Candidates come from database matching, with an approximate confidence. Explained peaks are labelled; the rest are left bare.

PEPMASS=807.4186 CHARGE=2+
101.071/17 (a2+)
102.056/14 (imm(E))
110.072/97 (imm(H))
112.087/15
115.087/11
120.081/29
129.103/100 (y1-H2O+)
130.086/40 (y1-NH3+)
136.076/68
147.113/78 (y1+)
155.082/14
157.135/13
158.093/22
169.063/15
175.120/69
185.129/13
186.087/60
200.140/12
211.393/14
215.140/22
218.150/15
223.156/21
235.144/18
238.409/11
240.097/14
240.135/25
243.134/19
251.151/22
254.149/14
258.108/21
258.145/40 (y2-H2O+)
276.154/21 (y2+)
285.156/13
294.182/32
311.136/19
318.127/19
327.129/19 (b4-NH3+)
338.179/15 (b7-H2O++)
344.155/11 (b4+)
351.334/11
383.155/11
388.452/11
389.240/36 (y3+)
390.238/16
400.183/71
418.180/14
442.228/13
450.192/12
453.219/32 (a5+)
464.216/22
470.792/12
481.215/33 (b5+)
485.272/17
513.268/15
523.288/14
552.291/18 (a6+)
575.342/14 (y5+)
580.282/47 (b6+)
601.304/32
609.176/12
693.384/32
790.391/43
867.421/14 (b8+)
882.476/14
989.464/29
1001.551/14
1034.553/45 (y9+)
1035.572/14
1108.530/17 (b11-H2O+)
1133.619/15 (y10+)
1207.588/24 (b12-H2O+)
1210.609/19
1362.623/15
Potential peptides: {"AGNTHVLC[Propionamide]TASVLEK": "more likely than not, 70%"}
Observed mass: 1612.823 Da

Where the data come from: The analysed material came from Bordetella bronchiseptica. Conditions of this sample: material: cells; medium: Stainer-Scholte medium. The proteins had been digested by trypsin. Instrument | Q Exactive.